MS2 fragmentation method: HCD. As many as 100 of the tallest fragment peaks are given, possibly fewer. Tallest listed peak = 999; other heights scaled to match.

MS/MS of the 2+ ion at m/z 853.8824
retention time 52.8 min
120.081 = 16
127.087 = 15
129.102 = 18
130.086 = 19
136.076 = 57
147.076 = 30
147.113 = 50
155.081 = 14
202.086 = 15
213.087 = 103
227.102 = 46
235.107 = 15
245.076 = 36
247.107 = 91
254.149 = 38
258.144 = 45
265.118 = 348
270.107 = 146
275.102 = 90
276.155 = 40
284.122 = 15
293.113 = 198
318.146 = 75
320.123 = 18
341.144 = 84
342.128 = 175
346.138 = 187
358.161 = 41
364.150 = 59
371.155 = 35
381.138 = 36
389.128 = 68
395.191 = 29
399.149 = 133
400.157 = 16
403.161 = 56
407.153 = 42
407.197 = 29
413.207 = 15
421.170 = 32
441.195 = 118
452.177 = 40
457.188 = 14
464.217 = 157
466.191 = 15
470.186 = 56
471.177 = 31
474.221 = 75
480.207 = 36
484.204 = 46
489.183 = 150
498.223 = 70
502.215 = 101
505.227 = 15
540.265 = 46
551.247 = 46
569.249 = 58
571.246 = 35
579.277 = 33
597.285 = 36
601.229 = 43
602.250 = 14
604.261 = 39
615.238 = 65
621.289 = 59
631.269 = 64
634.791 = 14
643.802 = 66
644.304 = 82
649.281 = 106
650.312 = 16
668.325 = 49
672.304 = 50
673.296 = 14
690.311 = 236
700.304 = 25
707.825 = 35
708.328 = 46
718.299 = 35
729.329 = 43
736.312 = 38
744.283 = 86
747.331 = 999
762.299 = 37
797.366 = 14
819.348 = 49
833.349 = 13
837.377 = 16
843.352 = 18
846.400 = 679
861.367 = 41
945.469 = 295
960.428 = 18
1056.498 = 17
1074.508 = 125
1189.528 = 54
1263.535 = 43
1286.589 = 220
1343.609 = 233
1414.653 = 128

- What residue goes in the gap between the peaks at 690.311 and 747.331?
  Observed difference: 57.020. Matching residue: glycine (G). Residue mass: 57.021.

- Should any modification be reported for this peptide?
  Negative.

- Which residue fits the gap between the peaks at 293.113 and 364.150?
  The residue matching the gap of 71.037 is alanine (A), residue mass 71.037.

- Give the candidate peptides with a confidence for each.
  EYAGPDEVVGPEGMEK
Assignment confidence: high, 99%
Lower-ranked matches: none

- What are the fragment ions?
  {"147.113": "y1", "276.155": "y2", "407.197": "y3", "464.217": "y4", "690.311": "y6", "747.331": "y7", "846.400": "y8", "945.469": "y9", "1074.508": "y10", "1189.528": "y11", "1286.589": "y12", "643.802": "y12^2", "1343.609": "y13", "672.304": "y13^2", "1414.653": "y14", "707.825": "y14^2", "293.113": "b2", "364.150": "b3", "421.170": "b4", "762.299": "b7", "861.367": "b8", "960.428": "b9", "129.102": "y1-H2O", "130.086": "y1-NH3", "258.144": "y2-H2O", "729.329": "y7-H2O", "1056.498": "y10-H2O", "634.791": "y12-H2O^2", "275.102": "b2-H2O", "346.138": "b3-H2O", "403.161": "b4-H2O", "615.238": "b6-H2O", "744.283": "b7-H2O", "843.352": "b8-H2O", "265.118": "a2", "127.087": "internal-GP-CO", "155.081": "internal-GP", "213.087": "internal-PD", "227.102": "internal-PE", "235.107": "internal-YA", "245.076": "internal-DE", "254.149": "internal-VGP", "270.107": "internal-GPD", "284.122": "internal-GPE", "341.144": "internal-AGPD", "342.128": "internal-PDE", "399.149": "internal-GPDE", "441.195": "internal-PDEV", "540.265": "internal-PDEVV", "597.285": "internal-PDEVVG", "136.076": "imm(Y)", "644.304": "y12^2 M+1", "708.328": "y14^2 M+1"}

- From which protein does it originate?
  DCN1-like protein 5 (DCUN1D5, Q9BTE7), residues 57 to 72.

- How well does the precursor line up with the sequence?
  Against the calculated m/z of 853.8825, the error is -0.2 ppm.

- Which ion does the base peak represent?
  At m/z 747.331: y7, corresponding to the last 7 residues (GPEGMEK), charge 1+.

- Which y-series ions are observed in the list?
  y1, y2, y3, y4, y6, y7, y8, y9, y10, y11, y12, y13 and y14.